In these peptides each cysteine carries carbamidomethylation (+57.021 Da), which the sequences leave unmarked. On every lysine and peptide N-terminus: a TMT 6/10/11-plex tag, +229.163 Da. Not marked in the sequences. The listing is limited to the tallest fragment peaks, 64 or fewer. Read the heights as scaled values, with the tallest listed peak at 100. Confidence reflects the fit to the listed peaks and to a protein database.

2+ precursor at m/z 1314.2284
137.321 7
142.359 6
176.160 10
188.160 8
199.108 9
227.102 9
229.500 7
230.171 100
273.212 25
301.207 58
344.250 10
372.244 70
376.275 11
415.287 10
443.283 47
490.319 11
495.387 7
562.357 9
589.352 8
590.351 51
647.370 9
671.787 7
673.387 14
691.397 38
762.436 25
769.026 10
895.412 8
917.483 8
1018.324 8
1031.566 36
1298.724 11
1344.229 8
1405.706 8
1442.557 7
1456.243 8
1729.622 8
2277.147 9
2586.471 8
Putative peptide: AAAFTAPEVEIPAVPTNQTNK (0.99)
PTMs: only the fixed ones | Monoisotopic mass: 2626.4372 Da | Precursor error: +1.9 ppm | Backbone bonds with an ion: 10 of 20 | Neutral mass: 2626.442 Da | Order taken from the database: P7-I11, P12-V14, P15-T19
Identified fragments: 199.108 [internal PT]; 227.102 [internal PE]; 230.171 [intact tag]; 273.212 [a1]; 301.207 [b1]; 344.250 [a2]; 372.244 [b2]; 376.275 [y1]; 415.287 [a3]; 443.283 [b3]; 490.319 [y2]; 562.357 [a4]; 590.351 [b4]; 673.387 [b5-H2O]; 691.397 [b5]; 762.436 [b6]; 917.483 [y6-NH3]; 1031.566 [y7]; 1298.724 [y10]

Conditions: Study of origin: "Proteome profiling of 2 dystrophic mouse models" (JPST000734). Sample source (organism): Mus musculus. Experimental condition: strain: C57BL/6 background; material: tibialis anterior muscle; health: mixed: healthy and Duchenne muscular dystrophy models; time: 80 weeks of age; multiplexed genotypes: wild type, mdx, mdx52 (3 mice each); fraction: IEF fraction 56. For digestion, trypsin was used. Instrument and fragmentation method: Q Exactive, HCD.